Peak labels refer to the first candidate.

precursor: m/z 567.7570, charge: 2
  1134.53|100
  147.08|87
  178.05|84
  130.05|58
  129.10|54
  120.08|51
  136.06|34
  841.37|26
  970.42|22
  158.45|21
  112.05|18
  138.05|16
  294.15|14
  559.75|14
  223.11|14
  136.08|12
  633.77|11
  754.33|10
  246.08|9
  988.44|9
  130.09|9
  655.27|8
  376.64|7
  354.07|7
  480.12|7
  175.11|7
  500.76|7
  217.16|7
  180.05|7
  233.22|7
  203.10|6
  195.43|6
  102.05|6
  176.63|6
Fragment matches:
y1 +Q	147.08
y2 +F	294.15
b2 +TT	203.10
b6	655.27
b7 +V	754.33
b8 +S	841.37
b9 +F	988.44
y1-NH3	130.05
b9-H2O	970.42
a2	175.11
immonium E	102.05
immonium F	120.08
Candidates:
* TTGEHEVSFQ (confidence 0.99)
Molecular formula: C48H71N13O19
Mass error: +0.5 ppm
Explained intensity: 40%
Bond coverage: 5 of 9
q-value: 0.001
From protein: Large ribosomal subunit protein bL9 (rplI, P0A7R3)
Protein positions: 124-133
Species: Escherichia coli
Observed mass: 1133.499 Da
Residues the ladder does not order: G3-E6

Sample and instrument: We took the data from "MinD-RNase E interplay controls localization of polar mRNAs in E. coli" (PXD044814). Organism of origin: Escherichia coli. Conditions of this sample: strain: chi1488 (minicell-producing); material: minicells (cell poles); extract: anti-GFP pull-down of MS2-GFP-bound RNA, on-bead tryptic digest. Digestion was done with trypsin. For these measurements the instrument was Q Exactive Plus. Where isotope peaks gave a fragment's charge, it was converted to its singly charged m/z.